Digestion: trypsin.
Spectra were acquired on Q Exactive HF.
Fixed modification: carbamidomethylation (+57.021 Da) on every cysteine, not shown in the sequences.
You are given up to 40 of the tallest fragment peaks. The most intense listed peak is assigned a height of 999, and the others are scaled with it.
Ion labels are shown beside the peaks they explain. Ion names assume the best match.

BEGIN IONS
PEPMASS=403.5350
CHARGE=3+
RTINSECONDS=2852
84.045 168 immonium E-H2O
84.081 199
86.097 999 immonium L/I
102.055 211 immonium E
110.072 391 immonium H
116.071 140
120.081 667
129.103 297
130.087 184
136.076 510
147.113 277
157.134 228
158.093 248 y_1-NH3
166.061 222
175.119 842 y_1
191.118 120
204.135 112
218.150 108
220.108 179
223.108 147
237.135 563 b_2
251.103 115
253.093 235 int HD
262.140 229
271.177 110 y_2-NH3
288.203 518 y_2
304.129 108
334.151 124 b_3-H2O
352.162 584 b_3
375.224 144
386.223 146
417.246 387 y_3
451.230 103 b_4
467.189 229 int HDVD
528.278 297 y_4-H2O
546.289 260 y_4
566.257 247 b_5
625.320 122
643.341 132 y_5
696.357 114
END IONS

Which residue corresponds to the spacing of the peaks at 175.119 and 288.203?
The gap comes to 113.084. The residue that fits is leucine or isoleucine (L/I), residue mass 113.084.

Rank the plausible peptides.
VHDVDPEELR, probability 0.99

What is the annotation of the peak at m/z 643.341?
The annotation at m/z 643.341 is y_5, which stands for the last 5 residues (PEELR), charge 1+.

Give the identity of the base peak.
The peak at m/z 86.097 comes from immonium L/I, that is, the immonium ion of leucine or isoleucine.